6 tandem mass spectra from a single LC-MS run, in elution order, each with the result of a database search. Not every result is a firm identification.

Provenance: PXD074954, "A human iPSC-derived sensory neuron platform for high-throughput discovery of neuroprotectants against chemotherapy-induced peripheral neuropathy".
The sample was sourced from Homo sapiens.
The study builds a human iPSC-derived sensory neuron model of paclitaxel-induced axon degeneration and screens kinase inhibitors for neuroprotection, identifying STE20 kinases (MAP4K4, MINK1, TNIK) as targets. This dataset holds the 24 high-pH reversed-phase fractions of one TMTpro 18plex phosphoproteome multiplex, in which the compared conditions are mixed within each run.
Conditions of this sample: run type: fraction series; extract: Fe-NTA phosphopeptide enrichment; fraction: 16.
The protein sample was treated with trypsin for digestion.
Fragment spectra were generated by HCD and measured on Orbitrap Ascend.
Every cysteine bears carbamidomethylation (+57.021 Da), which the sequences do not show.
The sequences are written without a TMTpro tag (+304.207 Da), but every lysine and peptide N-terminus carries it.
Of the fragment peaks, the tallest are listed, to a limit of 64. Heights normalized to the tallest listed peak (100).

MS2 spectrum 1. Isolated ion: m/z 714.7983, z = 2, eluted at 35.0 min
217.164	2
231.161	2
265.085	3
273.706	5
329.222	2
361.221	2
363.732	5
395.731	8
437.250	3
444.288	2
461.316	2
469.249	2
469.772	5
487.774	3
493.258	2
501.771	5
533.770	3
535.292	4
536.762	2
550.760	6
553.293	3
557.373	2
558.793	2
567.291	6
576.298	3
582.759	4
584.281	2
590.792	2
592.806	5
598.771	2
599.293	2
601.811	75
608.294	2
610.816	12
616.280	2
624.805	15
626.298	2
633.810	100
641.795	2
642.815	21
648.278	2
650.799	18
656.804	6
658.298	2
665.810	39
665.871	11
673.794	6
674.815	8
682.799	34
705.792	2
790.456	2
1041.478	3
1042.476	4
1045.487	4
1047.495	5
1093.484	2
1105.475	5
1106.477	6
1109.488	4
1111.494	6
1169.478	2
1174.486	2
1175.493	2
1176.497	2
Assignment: RLM(ox)S(ph)M(ox)EMD
Posterior probability: 90%
Identified fragments: 265.085 -> y2; 395.731 -> b4-H3PO4++; 461.316 -> b1; 469.249 -> b5-H3PO4++; 533.770 -> b6-H3PO4++; 557.373 -> b2-NH3; 582.759 -> b6++; 599.293 -> b7-H3PO4++; 648.278 -> b7++; 665.810 -> precursor-H3PO4++; 682.799 -> precursor-CH4SO++; 705.792 -> precursor-H2O++; 790.456 -> b4-H3PO4

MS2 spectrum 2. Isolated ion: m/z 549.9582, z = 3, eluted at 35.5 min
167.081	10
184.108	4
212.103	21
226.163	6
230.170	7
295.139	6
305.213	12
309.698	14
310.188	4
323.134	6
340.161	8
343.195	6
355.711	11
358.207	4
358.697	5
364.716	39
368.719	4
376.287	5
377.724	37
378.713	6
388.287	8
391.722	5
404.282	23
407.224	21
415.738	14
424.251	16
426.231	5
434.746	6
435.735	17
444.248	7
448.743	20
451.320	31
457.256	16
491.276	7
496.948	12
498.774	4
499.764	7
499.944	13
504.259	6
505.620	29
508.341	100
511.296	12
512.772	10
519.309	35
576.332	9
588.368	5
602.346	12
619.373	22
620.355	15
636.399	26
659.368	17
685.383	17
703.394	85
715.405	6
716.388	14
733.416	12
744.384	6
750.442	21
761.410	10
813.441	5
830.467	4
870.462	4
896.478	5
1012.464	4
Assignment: VDTT(ph)PNQGK
Posterior probability: 90%
Other candidates: VDT(ph)TPNQGK (5%)
Same sequence; the site is what is uncertain.
Identified fragments for the first candidate: 184.108 -> internal-PN-CO; 212.103 -> internal-PN; 226.163 -> y1++; 305.213 -> whole tag; 310.188 -> y3-NH3++; 340.161 -> internal-PNQ; 376.287 -> a1; 404.282 -> b1; 415.738 -> y5-NH3++; 424.251 -> y5++; 451.320 -> y1; 508.341 -> y2; 519.309 -> b2; 602.346 -> b3-H2O; 619.373 -> y3-NH3; 620.355 -> b3; 636.399 -> y3; 703.394 -> b4-H3PO4; 733.416 -> y4-NH3; 750.442 -> y4; 830.467 -> y5-NH3; 1012.464 -> b6

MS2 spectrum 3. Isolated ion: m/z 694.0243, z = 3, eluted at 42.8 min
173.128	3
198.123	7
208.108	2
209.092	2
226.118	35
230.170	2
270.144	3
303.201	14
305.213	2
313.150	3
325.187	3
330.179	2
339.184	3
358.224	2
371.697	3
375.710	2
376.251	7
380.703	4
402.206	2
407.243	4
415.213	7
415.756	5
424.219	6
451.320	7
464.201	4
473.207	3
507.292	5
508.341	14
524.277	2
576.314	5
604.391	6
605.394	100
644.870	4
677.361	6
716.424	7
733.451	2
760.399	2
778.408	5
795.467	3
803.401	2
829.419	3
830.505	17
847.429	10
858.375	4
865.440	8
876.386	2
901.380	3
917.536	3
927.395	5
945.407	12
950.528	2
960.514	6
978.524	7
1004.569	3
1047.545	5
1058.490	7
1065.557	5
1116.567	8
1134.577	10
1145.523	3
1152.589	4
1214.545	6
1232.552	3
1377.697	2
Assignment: AMS(ph)TTSISSPQPGK
Posterior probability: 95%
Identified fragments: 198.123 -> internal-PQ-CO; 226.118 -> internal-PQ; 303.201 -> y3++; 305.213 -> whole tag; 313.150 -> internal-SPQ; 376.251 -> b1; 407.243 -> y5-NH3++; 415.756 -> y5++; 451.320 -> y1; 507.292 -> b2; 508.341 -> y2; 576.314 -> b3-H3PO4; 605.394 -> y3; 677.361 -> b4-H3PO4; 716.424 -> y4-NH3; 733.451 -> y4; 778.408 -> b5-H3PO4; 830.505 -> y5; 858.375 -> b5-H2O; 865.440 -> b6-H3PO4; 876.386 -> b5; 917.536 -> y6; 945.407 -> b6-H2O; 978.524 -> b7-H3PO4; 1004.569 -> y7; 1058.490 -> b7-H2O; 1065.557 -> b8-H3PO4; 1145.523 -> b8-H2O; 1152.589 -> b9-H3PO4; 1232.552 -> b9-H2O; 1377.697 -> b11-H3PO4

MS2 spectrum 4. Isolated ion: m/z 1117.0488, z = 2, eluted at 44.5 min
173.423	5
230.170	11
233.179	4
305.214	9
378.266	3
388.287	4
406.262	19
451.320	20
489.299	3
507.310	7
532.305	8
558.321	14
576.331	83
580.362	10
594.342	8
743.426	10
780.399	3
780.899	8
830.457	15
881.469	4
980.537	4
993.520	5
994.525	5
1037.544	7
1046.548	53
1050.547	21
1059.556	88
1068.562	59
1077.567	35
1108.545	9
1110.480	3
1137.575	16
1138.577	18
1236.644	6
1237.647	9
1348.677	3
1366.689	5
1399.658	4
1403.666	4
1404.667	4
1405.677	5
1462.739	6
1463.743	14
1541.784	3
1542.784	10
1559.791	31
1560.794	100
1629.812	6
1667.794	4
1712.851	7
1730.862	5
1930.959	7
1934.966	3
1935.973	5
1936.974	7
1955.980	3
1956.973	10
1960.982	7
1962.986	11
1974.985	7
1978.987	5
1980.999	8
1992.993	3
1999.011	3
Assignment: TTS(ph)PPEVSGYSYEK
Posterior probability: 99%
Identified fragments: 305.214 -> whole tag; 378.266 -> a1; 406.262 -> b1; 451.320 -> y1; 489.299 -> b2-H2O; 507.310 -> b2; 576.331 -> b3-H3PO4; 580.362 -> y2; 743.426 -> y3; 780.399 -> y11++; 830.457 -> y4; 993.520 -> y5; 994.525 -> y5 iso1; 1050.547 -> y6; 1108.545 -> precursor-NH3++; 1137.575 -> y7; 1138.577 -> y7 iso1; 1236.644 -> y8; 1462.739 -> y10; 1541.784 -> y11-H2O; 1559.791 -> y11

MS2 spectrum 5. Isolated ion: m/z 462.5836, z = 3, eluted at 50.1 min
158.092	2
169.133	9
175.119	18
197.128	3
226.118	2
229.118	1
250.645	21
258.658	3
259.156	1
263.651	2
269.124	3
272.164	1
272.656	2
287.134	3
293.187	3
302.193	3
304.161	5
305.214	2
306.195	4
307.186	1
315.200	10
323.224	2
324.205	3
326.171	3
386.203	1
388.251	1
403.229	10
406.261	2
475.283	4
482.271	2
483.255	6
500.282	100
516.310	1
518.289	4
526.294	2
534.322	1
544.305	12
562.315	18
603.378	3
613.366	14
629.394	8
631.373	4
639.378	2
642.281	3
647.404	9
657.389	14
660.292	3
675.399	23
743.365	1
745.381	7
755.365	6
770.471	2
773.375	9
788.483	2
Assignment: TS(ph)SIIPVER
Posterior probability: 80%
Other candidates: TSS(ph)IIPVER (15%); T(ph)SSIIPVER (5%)
Same sequence; the site is what is uncertain.
Identified fragments for the first candidate: 158.092 -> y1-NH3; 169.133 -> internal-PV-CO; 175.119 -> y1; 197.128 -> internal-PV; 229.118 -> internal-VE; 250.645 -> y4++; 287.134 -> y2-NH3; 304.161 -> y2; 305.214 -> whole tag; 307.186 -> y5++; 326.171 -> internal-PVE; 386.203 -> y3-NH3; 403.229 -> y3; 406.261 -> b1; 475.283 -> b2-H3PO4; 482.271 -> y4-H2O; 483.255 -> y4-NH3; 500.282 -> y4; 562.315 -> b3-H3PO4; 613.366 -> y5; 642.281 -> b3-H2O; 660.292 -> b3; 675.399 -> b4-H3PO4; 745.381 -> a4; 755.365 -> b4-H2O; 773.375 -> b4; 788.483 -> b5-H3PO4

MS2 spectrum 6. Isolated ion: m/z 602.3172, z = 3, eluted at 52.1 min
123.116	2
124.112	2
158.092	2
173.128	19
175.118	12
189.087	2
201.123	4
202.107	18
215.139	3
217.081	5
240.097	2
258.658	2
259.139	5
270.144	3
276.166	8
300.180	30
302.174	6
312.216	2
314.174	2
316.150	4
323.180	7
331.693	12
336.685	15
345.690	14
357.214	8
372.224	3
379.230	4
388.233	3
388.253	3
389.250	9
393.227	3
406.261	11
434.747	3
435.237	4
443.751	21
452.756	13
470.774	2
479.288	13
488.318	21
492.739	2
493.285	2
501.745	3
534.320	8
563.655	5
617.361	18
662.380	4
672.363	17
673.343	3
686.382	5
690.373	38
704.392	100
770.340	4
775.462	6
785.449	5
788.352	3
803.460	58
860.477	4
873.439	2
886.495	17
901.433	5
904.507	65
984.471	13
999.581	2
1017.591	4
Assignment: TQS(ph)SLTVSEVLTR
Posterior probability: 95%
Identified fragments: 158.092 -> y1-NH3; 173.128 -> internal-SL-CO; 175.118 -> y1; 189.087 -> internal-SE-CO; 201.123 -> internal-SL; 215.139 -> internal-LT; 217.081 -> internal-SE; 259.139 -> y2-NH3; 276.166 -> y2; 300.180 -> y5-H2O++; 316.150 -> internal-VSE; 372.224 -> y3-NH3; 389.250 -> y3; 393.227 -> y7-H2O++; 406.261 -> b1; 443.751 -> y8-H2O++; 452.756 -> y8++; 488.318 -> y4; 534.320 -> b2; 617.361 -> y5; 686.382 -> y6-H2O; 690.373 -> b4-H3PO4; 704.392 -> y6; 770.340 -> b4-H2O; 785.449 -> y7-H2O; 788.352 -> b4; 803.460 -> y7; 873.439 -> a5; 886.495 -> y8-H2O; 901.433 -> b5; 904.507 -> y8; 984.471 -> b6-H2O; 999.581 -> y9-H2O; 1017.591 -> y9